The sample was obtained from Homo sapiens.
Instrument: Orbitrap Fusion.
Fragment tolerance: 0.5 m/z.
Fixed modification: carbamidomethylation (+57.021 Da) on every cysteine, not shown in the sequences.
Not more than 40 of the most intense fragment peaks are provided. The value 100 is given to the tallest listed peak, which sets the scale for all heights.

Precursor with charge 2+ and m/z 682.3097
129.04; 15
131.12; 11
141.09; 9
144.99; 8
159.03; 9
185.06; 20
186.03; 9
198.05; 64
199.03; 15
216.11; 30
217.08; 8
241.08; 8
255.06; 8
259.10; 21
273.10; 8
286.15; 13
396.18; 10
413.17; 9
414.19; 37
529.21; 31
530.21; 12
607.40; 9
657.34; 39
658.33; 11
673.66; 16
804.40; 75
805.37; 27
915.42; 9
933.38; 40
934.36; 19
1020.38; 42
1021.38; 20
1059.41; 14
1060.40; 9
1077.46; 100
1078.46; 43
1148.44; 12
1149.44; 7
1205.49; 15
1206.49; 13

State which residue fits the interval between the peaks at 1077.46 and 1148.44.
That is a gap of 70.98, so it matches alanine (A) (residue mass 71.04).

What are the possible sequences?
1) ASGAGSEFQDQTR(+10) [0.99]

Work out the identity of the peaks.
185.06: y1, 286.15: y2, 414.19: y3, 529.21: y4, 657.34: y5, 804.40: y6, 933.38: y7, 1020.38: y8, 1077.46: y9, 1148.44: y10, 1205.49: y11, 159.03: b2, 216.11: b3, 396.18: y3-H2O, 915.42: y7-H2O, 1059.41: y9-H2O, 141.09: b2-H2O, 198.05: b3-H2O, 413.17: b6-H2O, 131.12: a2, 259.10: a4, 530.21: y4 iso1, 658.33: y5 iso1, 805.37: y6 iso1, 934.36: y7 iso1, 1021.38: y8 iso1, 1149.44: y10 iso1, 1206.49: y11 iso1

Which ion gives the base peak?
The annotation at m/z 1077.46 is y9, which stands for the last 9 residues (GSEFQDQTR), charge 1+.

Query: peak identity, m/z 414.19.
At m/z 414.19 the ion is y3, which denotes the last 3 residues (QTR), charge 1+.